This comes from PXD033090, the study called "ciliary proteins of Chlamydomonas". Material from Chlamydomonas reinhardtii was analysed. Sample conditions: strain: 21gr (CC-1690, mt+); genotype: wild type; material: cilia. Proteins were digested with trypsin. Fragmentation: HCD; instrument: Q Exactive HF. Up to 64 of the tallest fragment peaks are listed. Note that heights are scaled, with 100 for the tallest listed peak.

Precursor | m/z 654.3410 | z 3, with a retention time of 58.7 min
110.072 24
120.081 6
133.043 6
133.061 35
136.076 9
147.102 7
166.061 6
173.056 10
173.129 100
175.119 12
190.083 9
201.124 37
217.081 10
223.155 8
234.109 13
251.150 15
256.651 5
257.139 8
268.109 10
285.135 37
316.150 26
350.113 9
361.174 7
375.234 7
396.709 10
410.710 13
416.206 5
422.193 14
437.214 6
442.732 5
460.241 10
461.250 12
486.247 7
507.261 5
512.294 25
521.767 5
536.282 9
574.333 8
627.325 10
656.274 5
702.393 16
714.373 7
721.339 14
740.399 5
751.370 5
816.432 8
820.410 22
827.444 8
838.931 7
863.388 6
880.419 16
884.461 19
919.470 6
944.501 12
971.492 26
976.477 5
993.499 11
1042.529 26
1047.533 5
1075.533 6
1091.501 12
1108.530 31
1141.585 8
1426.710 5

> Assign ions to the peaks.
immonium H 110.07 | immonium F 120.08 | y1 175.12 | y4^2 256.65 | a2 257.14 | b2 285.14 | internal-SLD 316.15 | b6^2 361.17 | y3 375.23 | b7^2 410.71 | b3 422.19 | internal-HLGE 437.21 | y8^2 442.73 | b8^2 460.24 | y9^2 486.25 | y4 512.29 | y10^2 521.77 | y5 627.33 | b6 721.34 | y6 740.40 | b7 820.41 | y7 827.44 | y16^2 838.93 | y8 884.46 | b8 919.47 | y9 971.49 | y10 1042.53 | y11 1141.59 | y14 1426.71

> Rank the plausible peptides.
1. FHHLGEVVASGSLDHTVR (99%)

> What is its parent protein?
Flagellar WD repeat-containing protein Pf20 (PF20, P93107), residues 418 to 435.

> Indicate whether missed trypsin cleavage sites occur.
No site was missed.

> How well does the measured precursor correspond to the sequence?
The expected m/z is 654.3378, making the error +4.9 ppm.

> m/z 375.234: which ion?
For m/z 375.234, the assignment is y3: the last 3 residues (TVR), charge 1+.